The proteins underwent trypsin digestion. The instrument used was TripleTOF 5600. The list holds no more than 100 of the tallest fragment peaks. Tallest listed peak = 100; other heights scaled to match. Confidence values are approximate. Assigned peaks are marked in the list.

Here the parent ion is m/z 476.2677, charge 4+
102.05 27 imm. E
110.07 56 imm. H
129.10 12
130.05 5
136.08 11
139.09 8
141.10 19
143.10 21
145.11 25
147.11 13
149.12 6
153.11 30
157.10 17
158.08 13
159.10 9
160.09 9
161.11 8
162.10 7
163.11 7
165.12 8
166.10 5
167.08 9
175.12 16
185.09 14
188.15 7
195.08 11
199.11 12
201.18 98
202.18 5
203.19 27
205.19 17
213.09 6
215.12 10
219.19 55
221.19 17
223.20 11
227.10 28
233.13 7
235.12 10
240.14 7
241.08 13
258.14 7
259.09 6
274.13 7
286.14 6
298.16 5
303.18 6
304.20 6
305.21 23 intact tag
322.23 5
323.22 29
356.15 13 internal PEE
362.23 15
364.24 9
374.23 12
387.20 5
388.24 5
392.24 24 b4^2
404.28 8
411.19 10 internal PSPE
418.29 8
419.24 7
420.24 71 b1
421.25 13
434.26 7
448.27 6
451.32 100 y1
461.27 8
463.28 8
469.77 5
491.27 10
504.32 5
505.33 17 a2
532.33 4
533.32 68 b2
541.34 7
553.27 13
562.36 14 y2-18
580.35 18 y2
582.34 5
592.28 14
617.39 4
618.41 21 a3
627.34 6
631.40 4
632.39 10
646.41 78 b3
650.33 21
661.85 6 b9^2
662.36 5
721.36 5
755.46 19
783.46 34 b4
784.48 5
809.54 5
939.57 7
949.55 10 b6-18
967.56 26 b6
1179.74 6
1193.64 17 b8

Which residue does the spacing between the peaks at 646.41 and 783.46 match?
Gap 137.05: histidine (H), residue mass 137.06.

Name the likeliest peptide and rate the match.
[iTRAQ8plex]-DLLHPSPEEEK[iTRAQ8plex] (99%)

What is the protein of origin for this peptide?
Small ribosomal subunit protein eS27 (RPS27, P42677), residues 6 to 16.

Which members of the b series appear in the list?
b1, b2, b3, b4, b6, b8 and b9.

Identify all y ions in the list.
y1 and y2.